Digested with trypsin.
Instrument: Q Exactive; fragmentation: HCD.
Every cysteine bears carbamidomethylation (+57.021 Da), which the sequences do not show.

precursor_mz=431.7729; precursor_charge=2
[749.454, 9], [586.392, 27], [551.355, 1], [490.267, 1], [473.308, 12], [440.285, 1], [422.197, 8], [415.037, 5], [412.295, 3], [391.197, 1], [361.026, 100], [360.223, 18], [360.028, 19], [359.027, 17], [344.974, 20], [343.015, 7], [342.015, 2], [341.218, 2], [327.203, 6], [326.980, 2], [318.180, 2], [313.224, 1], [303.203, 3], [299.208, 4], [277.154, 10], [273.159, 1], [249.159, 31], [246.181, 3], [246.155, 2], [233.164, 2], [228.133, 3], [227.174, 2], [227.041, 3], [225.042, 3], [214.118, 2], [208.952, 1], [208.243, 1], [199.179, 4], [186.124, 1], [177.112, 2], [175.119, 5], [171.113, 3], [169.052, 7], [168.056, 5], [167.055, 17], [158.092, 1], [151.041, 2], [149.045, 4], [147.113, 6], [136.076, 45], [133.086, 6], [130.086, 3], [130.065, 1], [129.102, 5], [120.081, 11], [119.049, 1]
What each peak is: 136.076 = imm Y, 249.159 = a2, 586.392 = y6, 360.223 = y4, 473.308 = y5, 277.154 = b2, 749.454 = y7, 147.113 = y1, 327.203 = int IGGV, 129.102 = y1-H2O, 130.086 = y1-NH3, 303.203 = y3, 246.181 = y2, 228.133 = int IGG, 341.218 = int LIGG, 214.118 = int GGV
Match: LYLIGGVK (99%)
Chemical formula: C42H71N9O10; Mass error: -1.3 ppm; Matched intensity: 40%; Bonds covered: 7 of 7; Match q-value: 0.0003; Precursor neutral mass: 861.531 Da